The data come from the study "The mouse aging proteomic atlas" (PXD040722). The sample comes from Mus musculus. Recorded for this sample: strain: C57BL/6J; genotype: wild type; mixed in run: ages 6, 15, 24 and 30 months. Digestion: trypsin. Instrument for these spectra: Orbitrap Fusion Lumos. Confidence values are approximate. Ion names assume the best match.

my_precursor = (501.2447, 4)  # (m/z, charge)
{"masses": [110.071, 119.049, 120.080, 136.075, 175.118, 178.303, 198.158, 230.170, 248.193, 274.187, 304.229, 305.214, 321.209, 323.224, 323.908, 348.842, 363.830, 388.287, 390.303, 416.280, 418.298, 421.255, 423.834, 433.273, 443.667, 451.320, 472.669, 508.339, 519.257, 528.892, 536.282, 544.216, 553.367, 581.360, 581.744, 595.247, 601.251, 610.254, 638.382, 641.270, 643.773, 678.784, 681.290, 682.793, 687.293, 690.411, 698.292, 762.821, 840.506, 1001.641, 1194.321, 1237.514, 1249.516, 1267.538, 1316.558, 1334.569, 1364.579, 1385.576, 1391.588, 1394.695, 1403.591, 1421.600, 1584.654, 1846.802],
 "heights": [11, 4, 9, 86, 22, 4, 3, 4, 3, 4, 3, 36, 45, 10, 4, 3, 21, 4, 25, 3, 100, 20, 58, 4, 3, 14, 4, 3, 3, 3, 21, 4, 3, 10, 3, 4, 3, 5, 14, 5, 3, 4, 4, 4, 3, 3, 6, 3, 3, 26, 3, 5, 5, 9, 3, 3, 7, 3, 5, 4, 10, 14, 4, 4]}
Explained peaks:
- y1, 175.118
- y2, 274.187
- y3, 421.255
- y4, 536.282
- y12, 1364.579
- y12^2, 682.793
- y13, 1421.600
- y14, 1584.654
- b1, 418.298
- b2, 581.360
- b3, 638.382
- y4-NH3, 519.257
- y10-H2O^2, 581.744
- y11-H2O, 1249.516
- y13-H2O, 1403.591
- a1, 390.303
- a2, 553.367
- immonium F, 120.080
- immonium Y, 136.075
- whole tag, 305.214
Match: (+304.21)-LYGPSSVSFADDFVR + a calcium ion in place of two protons (+37.947 Da) (site open)
Estimated confidence: high, 90%
Protein match: Serpin H1 (Serpinh1, P19324); Position in protein: 133-147; Neutral mass: 2000.950 Da